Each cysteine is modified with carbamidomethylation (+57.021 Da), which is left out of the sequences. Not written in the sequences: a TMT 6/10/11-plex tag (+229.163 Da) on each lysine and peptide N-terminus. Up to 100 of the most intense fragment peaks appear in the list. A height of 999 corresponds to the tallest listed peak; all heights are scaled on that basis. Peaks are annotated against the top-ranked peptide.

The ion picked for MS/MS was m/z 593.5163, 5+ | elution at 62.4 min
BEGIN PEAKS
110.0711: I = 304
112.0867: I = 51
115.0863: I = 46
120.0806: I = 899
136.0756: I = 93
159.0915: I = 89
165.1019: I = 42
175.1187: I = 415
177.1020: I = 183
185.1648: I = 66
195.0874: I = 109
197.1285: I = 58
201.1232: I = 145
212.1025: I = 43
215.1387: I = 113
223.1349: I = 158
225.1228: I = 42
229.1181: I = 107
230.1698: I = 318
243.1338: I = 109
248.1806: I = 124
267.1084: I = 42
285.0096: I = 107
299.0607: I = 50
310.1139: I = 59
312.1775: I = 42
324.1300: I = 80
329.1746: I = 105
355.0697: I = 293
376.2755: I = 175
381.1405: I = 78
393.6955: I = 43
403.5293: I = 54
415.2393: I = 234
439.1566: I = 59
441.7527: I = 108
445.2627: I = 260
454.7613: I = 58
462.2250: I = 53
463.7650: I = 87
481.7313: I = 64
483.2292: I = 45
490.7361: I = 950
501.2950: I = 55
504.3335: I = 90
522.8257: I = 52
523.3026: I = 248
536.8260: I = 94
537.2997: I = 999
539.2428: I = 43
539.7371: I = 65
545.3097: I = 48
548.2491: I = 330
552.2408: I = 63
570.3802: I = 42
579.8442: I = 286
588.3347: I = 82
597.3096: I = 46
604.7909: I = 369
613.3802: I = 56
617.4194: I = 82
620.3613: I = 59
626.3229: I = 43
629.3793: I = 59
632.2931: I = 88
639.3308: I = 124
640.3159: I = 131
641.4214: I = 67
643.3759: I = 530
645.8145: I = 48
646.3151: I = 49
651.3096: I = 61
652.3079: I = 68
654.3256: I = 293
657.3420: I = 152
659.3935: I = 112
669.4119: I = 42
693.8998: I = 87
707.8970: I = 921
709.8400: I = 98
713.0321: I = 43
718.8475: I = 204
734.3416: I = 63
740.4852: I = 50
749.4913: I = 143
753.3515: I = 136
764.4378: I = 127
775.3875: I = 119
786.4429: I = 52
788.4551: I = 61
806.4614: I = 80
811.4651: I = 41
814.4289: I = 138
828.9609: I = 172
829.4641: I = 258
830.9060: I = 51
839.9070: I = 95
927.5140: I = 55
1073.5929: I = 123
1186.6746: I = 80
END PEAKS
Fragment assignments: 110.0711 = Imm-H, 112.0867 = Imm-R-NH3, 120.0806 = Imm-F, 175.1187 = y1, 195.0874 = int. GH, 201.1232 = int. VE-CO, 215.1387 = int. EL-CO, 223.1349 = y4^2, 225.1228 = int. EL-H2O, 229.1181 = int. VE, 230.1698 = tag ion, 243.1338 = int. EL, 267.1084 = int. HE, 310.1139 = int. DGH, 324.1300 = int. GHE, 329.1746 = y6^2, 393.6955 = y7^2, 403.5293 = y11^3, 415.2393 = b5^2, 439.1566 = int. DGHE, 445.2627 = y4, 454.7613 = b6-H2O^2, 462.2250 = y8^2, 463.7650 = b6^2, 481.7313 = y9-H2O^2, 483.2292 = int. PDGGR, 490.7361 = y9^2, 501.2950 = b2, 537.2997 = b7^2, 539.2428 = y10-H2O^2, 539.7371 = y10-NH3^2, 548.2491 = y10^2, 604.7909 = y11^2, 639.3308 = y6-H2O, 640.3159 = y6-NH3, 643.3759 = b9^2, 645.8145 = y12-NH3^2, 646.3151 = y12-NH3^2+i, 654.3256 = y12^2, 657.3420 = y6, 707.8970 = b10^2, 709.8400 = y13-H2O^2, 718.8475 = y13^2, 764.4378 = b11^2, 775.3875 = y14^2, 811.4651 = b5-H2O, 828.9609 = b12^2, 829.4641 = b5, 830.9060 = y15-H2O^2, 839.9070 = y15^2, 1073.5929 = b7, 1186.6746 = b8
Possible identities:
* RDVQTPFLVELEVLDGHEPDGGRR, probability 0.99
PTMs: only the fixed ones; Theoretical neutral mass: 2962.5464 Da; Intensity explained: 71%; Backbone bonds with an ion: 17 of 23; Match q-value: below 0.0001; Neutral mass: 2962.545 Da; Residues whose order the peaks leave open: R1-D2, V3-T5, P19-D20, G21-R23

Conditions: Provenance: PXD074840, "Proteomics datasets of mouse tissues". Source organism: Mus musculus. Sample details: strain: C57BL/6N; sex: male and female mixed in TMT set. The proteins had been digested by trypsin. Fragmentation: HCD; instrument: Orbitrap Exploris 240.